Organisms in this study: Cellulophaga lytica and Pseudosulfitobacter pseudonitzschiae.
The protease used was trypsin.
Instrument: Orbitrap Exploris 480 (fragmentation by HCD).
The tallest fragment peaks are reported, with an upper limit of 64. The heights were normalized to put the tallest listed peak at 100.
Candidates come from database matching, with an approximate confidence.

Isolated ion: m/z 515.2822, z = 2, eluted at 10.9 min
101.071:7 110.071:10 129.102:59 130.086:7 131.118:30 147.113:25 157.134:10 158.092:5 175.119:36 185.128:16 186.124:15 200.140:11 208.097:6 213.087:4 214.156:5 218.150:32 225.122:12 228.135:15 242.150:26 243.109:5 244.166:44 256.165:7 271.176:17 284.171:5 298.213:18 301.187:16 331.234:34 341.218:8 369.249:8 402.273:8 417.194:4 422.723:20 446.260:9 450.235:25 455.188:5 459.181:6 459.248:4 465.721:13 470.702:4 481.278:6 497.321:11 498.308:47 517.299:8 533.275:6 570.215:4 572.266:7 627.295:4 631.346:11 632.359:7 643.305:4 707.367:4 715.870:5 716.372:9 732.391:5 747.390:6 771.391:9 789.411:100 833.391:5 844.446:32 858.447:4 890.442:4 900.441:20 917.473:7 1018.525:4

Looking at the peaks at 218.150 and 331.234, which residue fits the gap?
Peak-to-peak difference 113.084; matches leucine or isoleucine (L/I), residue mass 113.084.

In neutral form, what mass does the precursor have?
The value is 1028.550 Da, the product of (m/z − 1.00728) and 2.

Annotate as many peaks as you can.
{"147.113": "y(1)", "218.150": "y(2)", "331.234": "y(3)", "446.260": "y(4)", "632.359": "y(6)", "747.390": "y(7)", "844.446": "y(8)", "422.723": "y(8)(2+)", "186.124": "b(2)", "129.102": "y(1)-H2O", "130.086": "y(1)-NH3", "200.140": "y(2)-H2O", "627.295": "internal-PDVSDI"}

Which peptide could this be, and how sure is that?
GKPDVSDIAK (prob. 0.99)

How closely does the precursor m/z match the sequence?
m/z (calc) = 515.2824; error = -0.4 ppm.

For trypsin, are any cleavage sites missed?
The peptide contains none.

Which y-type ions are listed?
y1, y2, y3, y4, y6, y7 and y8.

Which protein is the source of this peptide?
Putative metal-dependent hydrolase (Celly_2704, F0RAF8, Cellulophaga lytica), residues 228 to 237.